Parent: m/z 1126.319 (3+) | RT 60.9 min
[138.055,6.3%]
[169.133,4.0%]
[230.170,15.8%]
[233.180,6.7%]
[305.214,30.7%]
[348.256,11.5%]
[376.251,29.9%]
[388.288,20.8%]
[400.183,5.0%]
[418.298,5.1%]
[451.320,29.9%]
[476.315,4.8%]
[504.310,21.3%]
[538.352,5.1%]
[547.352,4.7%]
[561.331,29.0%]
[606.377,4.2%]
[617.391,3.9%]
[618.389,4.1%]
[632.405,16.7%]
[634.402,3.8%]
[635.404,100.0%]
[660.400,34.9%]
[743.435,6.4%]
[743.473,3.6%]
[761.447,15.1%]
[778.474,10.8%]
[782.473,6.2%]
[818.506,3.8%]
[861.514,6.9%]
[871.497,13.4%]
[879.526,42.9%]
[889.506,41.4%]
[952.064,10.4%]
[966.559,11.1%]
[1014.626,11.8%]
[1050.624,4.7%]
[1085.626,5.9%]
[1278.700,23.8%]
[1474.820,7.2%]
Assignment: [+304.2071]-AQGVTQPVSLANK[+304.2071]PVPSQSPFPSK[+304.2071]
Conf.: secure, 99%
Not ruled out: none close
Mods: a TMTpro tag on the N-terminus, a TMTpro tag on K13 and a TMTpro tag on K24
Theoretical neutral mass: 3375.9336 Da
Source protein: YLP motif-containing protein 1 (Ylpm1, A0A0G2JYQ3)
Position in protein: 923-946
Organism: Rattus norvegicus
Fragment assignments: y1 = 451.320; y2 = 538.352; y3 = 635.404; y4 = 782.473; y5 = 879.526; y6 = 966.559; y9 = 1278.700; y11 = 1474.820; b1 = 376.251; b2 = 504.310; b3 = 561.331; b4 = 660.400; b5 = 761.447; b6 = 889.506; b8 = 1085.626; b13^2+ = 952.064; y3-H2O = 617.391; y5-H2O = 861.514; b5-H2O = 743.435; b6-H2O = 871.497; a1 = 348.256; a2 = 476.315; a4 = 632.405; int PSQS = 400.183; int NK[+304.2071] = 547.352; int ANK[+304.2071] = 618.389; int NK[+304.2071]PV = 743.473; tag ion = 305.214

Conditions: The sample was taken from Rattus norvegicus. Sample conditions: material: whole brain. Digestion was done with trypsin. Spectra from Orbitrap Fusion, fragmentation method HCD.